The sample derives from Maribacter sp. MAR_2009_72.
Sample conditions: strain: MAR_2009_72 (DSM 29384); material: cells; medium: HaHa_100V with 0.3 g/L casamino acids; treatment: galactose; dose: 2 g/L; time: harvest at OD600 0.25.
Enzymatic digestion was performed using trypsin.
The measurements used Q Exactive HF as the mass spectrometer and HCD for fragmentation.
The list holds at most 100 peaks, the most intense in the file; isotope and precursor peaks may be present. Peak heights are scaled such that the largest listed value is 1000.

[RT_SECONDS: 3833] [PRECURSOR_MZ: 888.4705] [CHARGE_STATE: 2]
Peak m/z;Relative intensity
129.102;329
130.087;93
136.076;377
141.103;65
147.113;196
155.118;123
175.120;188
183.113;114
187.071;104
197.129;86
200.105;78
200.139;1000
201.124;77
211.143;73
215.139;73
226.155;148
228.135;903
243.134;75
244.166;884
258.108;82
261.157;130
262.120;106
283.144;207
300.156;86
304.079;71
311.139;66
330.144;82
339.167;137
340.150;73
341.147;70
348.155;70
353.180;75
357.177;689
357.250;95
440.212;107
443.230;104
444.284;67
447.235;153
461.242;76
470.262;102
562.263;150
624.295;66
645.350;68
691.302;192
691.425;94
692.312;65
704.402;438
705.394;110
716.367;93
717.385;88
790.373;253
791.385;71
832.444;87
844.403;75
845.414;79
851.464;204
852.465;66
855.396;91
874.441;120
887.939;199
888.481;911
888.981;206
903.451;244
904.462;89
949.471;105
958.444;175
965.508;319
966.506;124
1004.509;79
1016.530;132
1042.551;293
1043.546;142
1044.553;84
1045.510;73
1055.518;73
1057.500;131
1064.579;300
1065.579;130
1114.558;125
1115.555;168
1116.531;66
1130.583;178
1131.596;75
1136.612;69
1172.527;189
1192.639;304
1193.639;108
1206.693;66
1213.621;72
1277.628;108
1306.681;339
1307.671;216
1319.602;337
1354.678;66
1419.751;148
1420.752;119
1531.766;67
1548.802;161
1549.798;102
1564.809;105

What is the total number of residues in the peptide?
Residue count: 16.

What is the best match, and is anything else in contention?
NIELNGAVNFPYSIPK (confidence 99%)

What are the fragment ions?
129.102 -> y1-H2O; 130.087 -> y1-NH3; 136.076 -> imm. Y; 147.113 -> y1; 183.113 -> internal SI-H2O; 200.139 -> a2; 201.124 -> internal SI; 211.143 -> internal IP; 215.139 -> internal IE-CO; 226.155 -> y2-H2O; 228.135 -> b2; 243.134 -> internal IE; 244.166 -> y2; 262.120 -> internal NF; 330.144 -> internal PYS-H2O; 339.167 -> b3-H2O; 340.150 -> b3-NH3; 348.155 -> internal PYS; 357.177 -> b3; 357.250 -> y3; 444.284 -> y4; 461.242 -> internal PYSI; 470.262 -> b4; 624.295 -> b6-NH3; 704.402 -> y6; 851.464 -> y7; 852.465 -> y7 13C; 965.508 -> y8; 966.506 -> y8 13C; 1055.518 -> b10-NH3; 1064.579 -> y9; 1065.579 -> y9 13C; 1192.639 -> y11; 1193.639 -> y11 13C; 1306.681 -> y12; 1548.802 -> y14; 1549.798 -> y14 13C

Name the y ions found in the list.
y1, y2, y3, y4, y6, y7, y8, y9, y11, y12 and y14.

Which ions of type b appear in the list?
b2, b3 and b4.

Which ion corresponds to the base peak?
Peak m/z 200.139 -> a2: the first 2 residues (NI), charge 1+, minus CO.